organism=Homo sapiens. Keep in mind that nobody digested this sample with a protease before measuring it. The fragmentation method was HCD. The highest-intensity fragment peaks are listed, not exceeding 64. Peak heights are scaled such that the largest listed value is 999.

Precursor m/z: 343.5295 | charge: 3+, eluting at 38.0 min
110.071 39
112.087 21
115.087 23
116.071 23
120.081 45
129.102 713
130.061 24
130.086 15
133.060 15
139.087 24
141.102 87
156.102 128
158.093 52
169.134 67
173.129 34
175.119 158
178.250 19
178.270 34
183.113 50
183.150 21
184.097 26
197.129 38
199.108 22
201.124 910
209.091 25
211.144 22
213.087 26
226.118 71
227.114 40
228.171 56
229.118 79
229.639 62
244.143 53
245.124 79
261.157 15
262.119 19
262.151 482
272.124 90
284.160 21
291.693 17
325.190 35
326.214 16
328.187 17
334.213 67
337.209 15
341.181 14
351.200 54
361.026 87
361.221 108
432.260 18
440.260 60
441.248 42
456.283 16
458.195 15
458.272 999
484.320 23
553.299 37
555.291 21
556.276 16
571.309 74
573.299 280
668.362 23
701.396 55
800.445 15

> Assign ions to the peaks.
175.119 is y1 +R | 262.151 is y2 +S | 361.221 is y3 +V | 458.272 is y4 +P | 229.639 is y4(2+) | 573.299 is y5 +D | 701.396 is y6 +K | 351.200 is y6(2+) | 229.118 is b2 +DI | 328.187 is b3 +V | 456.283 is b4 +K | 571.309 is b5 +D | 668.362 is b6 +P | 158.093 is y1-NH3 | 244.143 is y2-H2O | 245.124 is y2-NH3 | 440.260 is y4-H2O | 441.248 is y4-NH3 | 555.291 is y5-H2O | 556.276 is y5-NH3 | 553.299 is b5-H2O | 201.124 is a2 | 169.134 is int. PV-CO | 197.129 is int. PV | 213.087 is int. DP | 228.171 is int. VK | 284.160 is int. PVS | 341.181 is int. KDP | 112.087 is imm R-NH3

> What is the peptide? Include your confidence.
DIVKDPVSR
Confidence: secure, 99%